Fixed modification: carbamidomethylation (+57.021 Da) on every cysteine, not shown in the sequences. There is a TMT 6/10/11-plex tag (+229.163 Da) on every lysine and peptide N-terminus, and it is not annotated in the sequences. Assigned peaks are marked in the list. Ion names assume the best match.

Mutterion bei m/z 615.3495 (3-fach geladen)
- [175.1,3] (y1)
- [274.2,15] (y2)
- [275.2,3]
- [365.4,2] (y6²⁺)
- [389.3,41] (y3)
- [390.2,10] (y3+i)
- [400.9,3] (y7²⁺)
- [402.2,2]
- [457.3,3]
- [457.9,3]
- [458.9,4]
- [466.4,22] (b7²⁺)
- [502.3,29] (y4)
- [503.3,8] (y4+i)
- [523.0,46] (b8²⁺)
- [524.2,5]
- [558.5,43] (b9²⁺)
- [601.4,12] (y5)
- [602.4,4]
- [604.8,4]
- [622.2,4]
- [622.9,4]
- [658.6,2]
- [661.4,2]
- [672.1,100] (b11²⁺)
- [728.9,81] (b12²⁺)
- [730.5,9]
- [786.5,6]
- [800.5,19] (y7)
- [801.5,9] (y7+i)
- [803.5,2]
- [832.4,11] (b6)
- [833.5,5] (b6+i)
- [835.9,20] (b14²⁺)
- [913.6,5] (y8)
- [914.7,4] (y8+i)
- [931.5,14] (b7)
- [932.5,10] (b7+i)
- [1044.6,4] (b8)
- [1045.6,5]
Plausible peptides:
- VVDSSDVIAQVLDVR (99%)
Modified residues: only the fixed ones; Cleavages seen: 9 of 14; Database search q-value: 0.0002; Protein's organism: Paratrimastix pyriformis; Order not fixed by the main ion series: V1-D6

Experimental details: The origin of the sample is Paratrimastix pyriformis. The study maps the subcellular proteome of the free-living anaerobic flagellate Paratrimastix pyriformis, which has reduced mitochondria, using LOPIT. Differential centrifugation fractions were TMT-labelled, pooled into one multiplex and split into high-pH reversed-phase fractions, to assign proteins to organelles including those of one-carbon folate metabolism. Sample conditions: material: cells; tmt channels: differential centrifugation subcellular fractions (LOPIT). The protease here was trypsin. Recorded with CID fragmentation (instrument: Orbitrap Fusion). MS2 resolution: low (0.5 m/z tolerance).